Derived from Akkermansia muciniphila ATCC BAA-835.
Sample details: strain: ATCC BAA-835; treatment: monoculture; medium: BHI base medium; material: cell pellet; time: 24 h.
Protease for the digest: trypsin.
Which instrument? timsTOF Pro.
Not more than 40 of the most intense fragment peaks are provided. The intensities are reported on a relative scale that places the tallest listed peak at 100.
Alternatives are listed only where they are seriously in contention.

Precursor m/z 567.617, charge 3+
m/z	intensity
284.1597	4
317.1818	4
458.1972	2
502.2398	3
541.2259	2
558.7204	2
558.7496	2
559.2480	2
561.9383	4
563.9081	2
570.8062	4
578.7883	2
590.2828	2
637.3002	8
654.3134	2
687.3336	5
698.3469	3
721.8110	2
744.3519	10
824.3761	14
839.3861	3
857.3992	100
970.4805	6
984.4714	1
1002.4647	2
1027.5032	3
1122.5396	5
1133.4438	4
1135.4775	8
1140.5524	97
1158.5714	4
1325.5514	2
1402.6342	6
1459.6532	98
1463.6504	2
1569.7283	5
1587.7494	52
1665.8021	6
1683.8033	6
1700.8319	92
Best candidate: LKGEDRPINNEEMR, probability 99%
Chemical formula: C69H117N23O25S
Calculated monoisotopic mass: 1699.8312 Da
Protein: Bifunctional protein HldE (hldE, B2UNE1)
Protein positions: 404-417
Species: Akkermansia muciniphila
Observed mass: 1699.829 Da
Stretches of unproven order: P7-E12, M13-R14
Annotation:
- y8, 1002.4647
- y9, 1158.5714
- y10^2+, 637.3002
- y11, 1402.6342
- y12, 1459.6532
- y13, 1587.7494
- b12^2+, 698.3469
- y9-H2O, 1140.5524
- y12-NH3^2+, 721.8110
- y13-H2O, 1569.7283
- precursor-NH3^3+, 561.9383
- precursor, 1700.8319
- int(GEDR), 458.1972